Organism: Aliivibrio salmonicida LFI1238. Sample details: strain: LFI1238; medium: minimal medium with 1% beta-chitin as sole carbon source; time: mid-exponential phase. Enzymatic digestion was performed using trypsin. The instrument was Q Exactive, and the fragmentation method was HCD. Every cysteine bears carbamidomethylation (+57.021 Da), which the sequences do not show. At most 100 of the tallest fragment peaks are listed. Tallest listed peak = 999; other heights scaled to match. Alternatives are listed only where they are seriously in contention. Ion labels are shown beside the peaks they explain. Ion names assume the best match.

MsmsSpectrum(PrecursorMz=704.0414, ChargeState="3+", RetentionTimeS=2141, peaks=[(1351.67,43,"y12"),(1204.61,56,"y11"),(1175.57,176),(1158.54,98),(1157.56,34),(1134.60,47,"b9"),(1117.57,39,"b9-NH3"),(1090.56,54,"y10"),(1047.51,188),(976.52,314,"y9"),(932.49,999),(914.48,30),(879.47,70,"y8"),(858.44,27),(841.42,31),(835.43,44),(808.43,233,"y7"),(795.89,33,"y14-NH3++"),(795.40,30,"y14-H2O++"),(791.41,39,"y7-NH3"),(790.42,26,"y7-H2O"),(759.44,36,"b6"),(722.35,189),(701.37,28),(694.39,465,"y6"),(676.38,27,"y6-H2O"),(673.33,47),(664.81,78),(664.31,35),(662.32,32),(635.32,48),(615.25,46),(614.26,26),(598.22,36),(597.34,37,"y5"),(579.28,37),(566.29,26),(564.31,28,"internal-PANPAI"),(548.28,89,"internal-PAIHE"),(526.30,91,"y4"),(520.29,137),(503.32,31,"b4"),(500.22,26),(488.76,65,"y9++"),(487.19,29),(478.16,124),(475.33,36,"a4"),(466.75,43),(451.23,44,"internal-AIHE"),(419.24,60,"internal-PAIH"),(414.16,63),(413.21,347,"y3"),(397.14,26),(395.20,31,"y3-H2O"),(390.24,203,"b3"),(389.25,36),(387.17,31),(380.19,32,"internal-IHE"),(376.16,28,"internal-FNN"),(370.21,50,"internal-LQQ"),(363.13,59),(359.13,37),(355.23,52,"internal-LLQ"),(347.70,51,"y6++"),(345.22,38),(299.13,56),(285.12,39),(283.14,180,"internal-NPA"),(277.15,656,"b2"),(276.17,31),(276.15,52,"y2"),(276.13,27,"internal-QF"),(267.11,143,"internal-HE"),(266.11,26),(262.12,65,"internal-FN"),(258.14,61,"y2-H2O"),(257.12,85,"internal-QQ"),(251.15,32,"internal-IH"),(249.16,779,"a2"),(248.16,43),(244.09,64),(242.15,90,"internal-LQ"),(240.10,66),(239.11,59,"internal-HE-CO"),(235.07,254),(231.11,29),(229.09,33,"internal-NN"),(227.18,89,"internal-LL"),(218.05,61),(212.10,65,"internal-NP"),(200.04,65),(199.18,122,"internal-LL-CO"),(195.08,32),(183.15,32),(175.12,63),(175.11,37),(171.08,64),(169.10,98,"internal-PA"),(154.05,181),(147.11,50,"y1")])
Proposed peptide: YLLLQQFNNPANPAIHEK
P(correct): 0.99
Modifications: none
Molecular formula: C97H148N26O27
Monoisotopic mass: 2109.1007 Da
Precursor error: +0.8 ppm
Bonds covered: 15 of 17
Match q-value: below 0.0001
Order not shown by the fragments: Y1-L2